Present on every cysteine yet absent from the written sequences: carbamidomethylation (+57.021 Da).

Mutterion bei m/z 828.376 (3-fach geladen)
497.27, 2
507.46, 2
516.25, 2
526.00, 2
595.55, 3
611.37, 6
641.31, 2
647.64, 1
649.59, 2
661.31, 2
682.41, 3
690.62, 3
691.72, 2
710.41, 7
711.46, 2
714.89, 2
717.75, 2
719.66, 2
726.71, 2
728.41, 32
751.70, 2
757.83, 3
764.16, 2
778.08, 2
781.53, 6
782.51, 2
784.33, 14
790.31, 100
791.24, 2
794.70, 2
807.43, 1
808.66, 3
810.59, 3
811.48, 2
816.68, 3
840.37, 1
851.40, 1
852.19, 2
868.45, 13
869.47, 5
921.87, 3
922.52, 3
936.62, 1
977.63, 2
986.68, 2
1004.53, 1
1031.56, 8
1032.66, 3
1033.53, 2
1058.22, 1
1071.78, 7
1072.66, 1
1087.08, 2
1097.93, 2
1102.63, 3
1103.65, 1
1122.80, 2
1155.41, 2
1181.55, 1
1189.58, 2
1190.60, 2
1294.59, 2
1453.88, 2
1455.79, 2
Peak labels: y5 at 611.37; y6 at 710.41; y7 at 781.53; y8 at 868.45; y9 at 1031.56; y10 at 1102.63; y11 at 1189.58; y11++ at 595.55; y16++ at 921.87; y19++ at 1071.78; y20+++ at 757.83; y21+++ at 790.31; b14++ at 808.66; y21-H2O+++ at 784.33; b12-H2O++ at 682.41; y6 M+1 at 711.46; y7 M+1 at 782.51; y8 M+1 at 869.47; y9 M+1 at 1032.66; y10 M+1 at 1103.65; y11 M+1 at 1190.60
Best hit: DPEGNKYMDMLSAYSAVNQGHR
Reliability: very high
Modifications: none
Monoisotopic mass: 2482.1005 Da
Matched intensity: 64%
Cleavages seen: 11 of 21
Measured neutral mass: 2482.106 Da
Order not shown by the fragments: G4-K6, Y7-L11, N18-R22

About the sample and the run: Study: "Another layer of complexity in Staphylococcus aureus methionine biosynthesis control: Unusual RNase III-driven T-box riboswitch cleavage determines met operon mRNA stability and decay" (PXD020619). The sample originates from Staphylococcus aureus subsp. aureus str. Newman. The sample: strain: Newman; material: cells; medium: chemically defined medium without methionine; treatment: methionine addition after methionine deprivation; dose: 10 mM methionine; time: 240 min after methionine addition; method: Orbitrap Elite, label-free. Proteins were cut into peptides with trypsin. Frag. method: CID. Fragment masses are of low resolution, good to about 0.5 m/z.